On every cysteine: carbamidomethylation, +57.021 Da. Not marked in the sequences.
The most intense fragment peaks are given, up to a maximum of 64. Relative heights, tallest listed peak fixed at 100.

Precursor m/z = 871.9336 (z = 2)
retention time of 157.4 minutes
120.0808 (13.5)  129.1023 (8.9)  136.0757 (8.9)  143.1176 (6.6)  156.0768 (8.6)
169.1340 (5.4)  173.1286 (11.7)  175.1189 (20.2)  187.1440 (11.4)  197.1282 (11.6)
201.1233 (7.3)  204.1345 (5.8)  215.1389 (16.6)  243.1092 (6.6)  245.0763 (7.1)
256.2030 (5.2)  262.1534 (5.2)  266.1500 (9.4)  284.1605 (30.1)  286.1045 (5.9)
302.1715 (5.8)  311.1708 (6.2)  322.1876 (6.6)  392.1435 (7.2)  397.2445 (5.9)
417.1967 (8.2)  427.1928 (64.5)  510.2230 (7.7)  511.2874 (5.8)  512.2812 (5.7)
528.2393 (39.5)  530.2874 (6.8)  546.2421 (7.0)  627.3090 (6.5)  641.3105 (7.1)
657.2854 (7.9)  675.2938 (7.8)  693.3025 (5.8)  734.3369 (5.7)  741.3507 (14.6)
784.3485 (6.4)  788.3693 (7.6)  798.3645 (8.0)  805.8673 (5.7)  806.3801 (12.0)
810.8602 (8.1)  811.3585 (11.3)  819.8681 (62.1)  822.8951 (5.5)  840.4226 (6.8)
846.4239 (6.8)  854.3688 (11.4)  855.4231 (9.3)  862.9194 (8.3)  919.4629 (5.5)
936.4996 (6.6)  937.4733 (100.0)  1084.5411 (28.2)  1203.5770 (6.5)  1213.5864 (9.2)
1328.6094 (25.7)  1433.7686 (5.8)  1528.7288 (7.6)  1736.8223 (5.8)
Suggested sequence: ITSIDEFPVNVTPSSH (0.99)
PTMs: none
Monoisotopic mass: 1741.8523 Da
Error: +0.2 ppm
Share of listed intensity explained: 61%
Cleavages seen: 13 of 15
Neutral mass: 1741.853 Da
Termini: one end was not made by the enzyme
Stretches of unproven order: I1-T2, P13-S14
Peak annotations: 120.0808 (immonium F), 156.0768 (y1), 173.1286 (internal SI-CO), 187.1440 (a2), 197.1282 (b2-H2O), 201.1233 (internal SI), 215.1389 (b2), 243.1092 (y2), 245.0763 (internal DE), 284.1605 (b3-H2O), 302.1715 (b3), 311.1708 (internal PVN), 392.1435 (internal DEF), 397.2445 (b4-H2O), 417.1967 (internal TSID), 427.1928 (y4), 511.2874 (internal PVNVT), 528.2393 (y5), 530.2874 (b5), 627.3090 (y6), 641.3105 (b6-H2O), 741.3507 (y7), 840.4226 (y8), 862.9194 (precursor-H2O 2+), 919.4629 (y9-H2O), 937.4733 (y9), 1084.5411 (y10), 1213.5864 (y11), 1328.6094 (y12), 1528.7288 (y14)

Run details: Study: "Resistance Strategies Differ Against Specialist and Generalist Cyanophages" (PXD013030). Recorded for this sample: organism: Synechococcus; treatment: uninfected. Proteins were proteolysed with trypsin. The mass spectrometer used was Q Exactive, with HCD as the fragmentation method.